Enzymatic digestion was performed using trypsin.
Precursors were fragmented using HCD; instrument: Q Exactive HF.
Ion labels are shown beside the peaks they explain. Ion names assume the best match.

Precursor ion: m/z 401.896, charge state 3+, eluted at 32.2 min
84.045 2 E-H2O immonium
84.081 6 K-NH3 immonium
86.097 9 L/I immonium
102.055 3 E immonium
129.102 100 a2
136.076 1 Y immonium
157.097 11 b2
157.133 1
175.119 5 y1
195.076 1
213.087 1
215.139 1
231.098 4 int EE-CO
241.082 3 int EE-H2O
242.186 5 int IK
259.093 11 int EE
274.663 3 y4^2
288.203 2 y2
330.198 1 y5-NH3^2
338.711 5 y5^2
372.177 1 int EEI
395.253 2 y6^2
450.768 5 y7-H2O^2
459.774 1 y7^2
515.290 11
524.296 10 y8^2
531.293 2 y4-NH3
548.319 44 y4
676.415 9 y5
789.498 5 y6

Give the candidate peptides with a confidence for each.
GVEEIKPYLR
Match probability: 0.99
Other candidates: n/a